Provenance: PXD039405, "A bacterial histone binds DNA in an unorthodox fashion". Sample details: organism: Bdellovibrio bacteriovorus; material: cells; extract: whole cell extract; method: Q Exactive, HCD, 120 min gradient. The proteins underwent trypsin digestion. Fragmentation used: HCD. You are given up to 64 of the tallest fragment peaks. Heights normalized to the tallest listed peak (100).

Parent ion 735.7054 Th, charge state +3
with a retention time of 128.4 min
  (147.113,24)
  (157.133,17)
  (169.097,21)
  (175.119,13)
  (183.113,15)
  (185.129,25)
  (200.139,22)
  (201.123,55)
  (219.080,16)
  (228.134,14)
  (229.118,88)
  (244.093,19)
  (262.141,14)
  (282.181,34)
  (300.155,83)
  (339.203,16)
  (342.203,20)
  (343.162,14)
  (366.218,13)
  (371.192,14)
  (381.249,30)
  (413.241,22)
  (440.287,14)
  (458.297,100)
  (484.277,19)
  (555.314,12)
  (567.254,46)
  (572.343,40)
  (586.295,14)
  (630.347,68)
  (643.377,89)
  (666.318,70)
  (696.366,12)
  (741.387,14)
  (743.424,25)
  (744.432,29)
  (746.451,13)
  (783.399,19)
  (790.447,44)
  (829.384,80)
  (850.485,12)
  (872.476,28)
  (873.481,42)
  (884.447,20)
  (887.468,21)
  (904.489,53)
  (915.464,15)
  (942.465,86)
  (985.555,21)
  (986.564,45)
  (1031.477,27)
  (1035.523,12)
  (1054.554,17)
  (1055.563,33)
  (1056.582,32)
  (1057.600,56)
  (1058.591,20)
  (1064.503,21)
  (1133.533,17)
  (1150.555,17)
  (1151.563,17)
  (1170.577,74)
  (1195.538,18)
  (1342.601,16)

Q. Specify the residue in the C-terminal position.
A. K, lysine.

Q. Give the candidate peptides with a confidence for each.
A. DQSVHVYLLDMNFANPTIK
Match probability: 99%

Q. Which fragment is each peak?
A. {"y1": 147.113, "internal LD-CO": 201.123, "internal LD": 229.118, "b2": 244.093, "internal LLD": 342.203, "y4-H2O": 440.287, "y4": 458.297, "y5-NH3": 555.314, "b5": 567.254, "y5": 572.343, "y6": 643.377, "b6": 666.318, "y7": 790.447, "b7": 829.384, "y8-NH3": 887.468, "y8": 904.489, "b8": 942.465, "y9": 1035.523, "b9": 1055.563, "y10-NH3": 1133.533, "y10": 1150.555, "y10 iso1": 1151.563, "b10": 1170.577}

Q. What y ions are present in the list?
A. y1, y4, y5, y6, y7, y8, y9 and y10.

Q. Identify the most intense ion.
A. The m/z 458.297 peak is y4, meaning the last 4 residues (PTIK), charge 1+.

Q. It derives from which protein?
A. Uncharacterized protein (Bd2229, Q6MKZ7, Bdellovibrio bacteriovorus), residues 44 to 62.

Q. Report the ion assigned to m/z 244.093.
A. The peak at m/z 244.093 comes from b2, that is, the first 2 residues (DQ), charge 1+.